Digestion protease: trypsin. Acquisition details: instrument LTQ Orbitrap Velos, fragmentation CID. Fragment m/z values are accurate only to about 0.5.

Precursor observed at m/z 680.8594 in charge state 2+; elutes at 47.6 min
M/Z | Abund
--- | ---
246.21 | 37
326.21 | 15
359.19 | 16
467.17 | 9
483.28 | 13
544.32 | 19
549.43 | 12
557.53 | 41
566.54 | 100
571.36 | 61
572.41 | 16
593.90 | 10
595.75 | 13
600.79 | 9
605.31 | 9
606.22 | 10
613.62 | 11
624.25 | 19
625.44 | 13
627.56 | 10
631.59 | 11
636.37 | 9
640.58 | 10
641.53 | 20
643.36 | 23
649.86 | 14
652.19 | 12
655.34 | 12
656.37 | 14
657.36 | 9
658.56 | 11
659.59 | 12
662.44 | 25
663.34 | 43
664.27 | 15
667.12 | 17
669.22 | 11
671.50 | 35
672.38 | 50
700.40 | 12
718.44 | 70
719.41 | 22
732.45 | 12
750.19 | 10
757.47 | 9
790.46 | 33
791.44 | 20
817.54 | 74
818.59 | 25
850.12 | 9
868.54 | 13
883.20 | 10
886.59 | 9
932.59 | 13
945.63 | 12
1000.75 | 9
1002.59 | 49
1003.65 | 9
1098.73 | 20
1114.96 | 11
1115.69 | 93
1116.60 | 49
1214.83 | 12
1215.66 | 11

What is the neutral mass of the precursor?
1359.704 Da; that is (m/z − 1.00728) times 2.

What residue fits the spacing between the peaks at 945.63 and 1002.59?
The residue matching the gap of 56.96 is glycine (G), residue mass 57.02.

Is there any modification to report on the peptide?
No, nothing to report.

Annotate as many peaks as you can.
- 246.21: y(2)
- 359.19: b(3)
- 544.32: b(5)
- 566.54: y(10)++
- 571.36: y(5)
- 572.41: y(5) isotope
- 643.36: b(6)
- 671.50: parent-H2O++
- 718.44: y(6)
- 719.41: y(6) isotope
- 790.46: b(7)
- 791.44: b(7) isotope
- 817.54: y(7)
- 818.59: y(7) isotope
- 945.63: y(8)
- 1002.59: y(9)
- 1003.65: y(9) isotope
- 1115.69: b(10)
- 1116.60: b(10) isotope

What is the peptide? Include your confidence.
NDEGKVFPLDVK (confidence 0.99)

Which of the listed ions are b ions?
b3, b5, b6, b7 and b10.

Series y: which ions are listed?
y2, y5, y6, y7, y8, y9 and y10.

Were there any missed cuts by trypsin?
1, namely after K5.

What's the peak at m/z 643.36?
m/z 643.36 is b(6): the first 6 residues (NDEGKV), charge 1+.